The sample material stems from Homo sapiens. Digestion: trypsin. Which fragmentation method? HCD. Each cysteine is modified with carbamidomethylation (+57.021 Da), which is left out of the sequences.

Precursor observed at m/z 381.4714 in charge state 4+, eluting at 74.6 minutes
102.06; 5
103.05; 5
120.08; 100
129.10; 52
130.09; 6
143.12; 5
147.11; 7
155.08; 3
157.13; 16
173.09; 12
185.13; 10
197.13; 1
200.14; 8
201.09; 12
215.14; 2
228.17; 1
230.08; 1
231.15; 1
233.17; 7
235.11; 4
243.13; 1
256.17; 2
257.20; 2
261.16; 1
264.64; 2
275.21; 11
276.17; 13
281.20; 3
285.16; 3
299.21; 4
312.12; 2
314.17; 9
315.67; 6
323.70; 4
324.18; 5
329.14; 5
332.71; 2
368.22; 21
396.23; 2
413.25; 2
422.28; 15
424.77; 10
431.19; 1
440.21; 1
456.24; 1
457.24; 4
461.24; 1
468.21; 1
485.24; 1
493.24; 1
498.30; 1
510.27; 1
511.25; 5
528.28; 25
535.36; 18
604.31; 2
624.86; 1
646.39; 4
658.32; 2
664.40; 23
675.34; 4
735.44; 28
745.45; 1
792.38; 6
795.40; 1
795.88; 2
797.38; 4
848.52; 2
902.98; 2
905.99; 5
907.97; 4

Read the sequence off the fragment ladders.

The precursor at m/z 381.4714, charge 4+, has a neutral mass of 1521.856 Da.

y ladder, read from the C-terminal end, beginning with water plus a proton (19.018):
y1 147.11: +128.09 = K
y2 275.21: +128.10 = K
y3 422.28: +147.07 = F
y4 535.36: +113.08 = L/I
y5 664.40: +129.04 = E
y6 735.44: +71.04 = A
y7 848.52: +113.08 = L/I
From the last y ion up to MH+: 674.34 = an unread stretch

b series, read from the N-terminus, beginning at a proton (1.007):
b2 200.14: +199.13 = possibly A + K
b3 299.21: +99.07 = V
b4 413.25: +114.04 = N
b5 528.28: +115.03 = D
b6 675.34: +147.06 = F

From these steps alone: [199.13 Da]VNDFLAELFKK. L = Leu or Ile.

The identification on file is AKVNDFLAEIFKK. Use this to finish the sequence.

AK weighs 199.132, for the gap of 199.13.
Total: 1521.856 Da calculated, 1521.856 Da from the precursor.

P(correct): 99%
Marked peaks: 120.08 is immonium F, 129.10 is y1-H2O, 735.44 is y6, 528.28 is b5, 664.40 is y5, 368.22 is y6++, 535.36 is y4, 157.13 is internal-LA-CO, 422.28 is y3, 276.17 is internal-FK, 173.09 is internal-AE-CO, 201.09 is internal-AE, 275.21 is y2, 424.77 is y7++, 185.13 is internal-LA, 314.17 is internal-LAE, 200.14 is b2, 147.11 is y1, 233.17 is internal-FL-CO, 130.09 is y1-NH3, 102.06 is immonium E, 329.14 is internal-VND, 511.25 is b5-NH3, 323.70 is y5-H2O++, 675.34 is b6, 457.24 is internal-KVND, 299.21 is b3, 646.39 is y5-H2O, 281.20 is b3-H2O, 257.20 is y2-H2O, 658.32 is b6-NH3, 264.64 is b5++, 413.25 is b4, 848.52 is y7, 215.14 is internal-EI-CO, 332.71 is y5++, 396.23 is b4-NH3, 243.13 is internal-EI, 230.08 is internal-ND, 510.27 is b5-H2O, 498.30 is y8++, 461.24 is internal-FLAE, 228.17 is internal-KV, 261.16 is internal-FL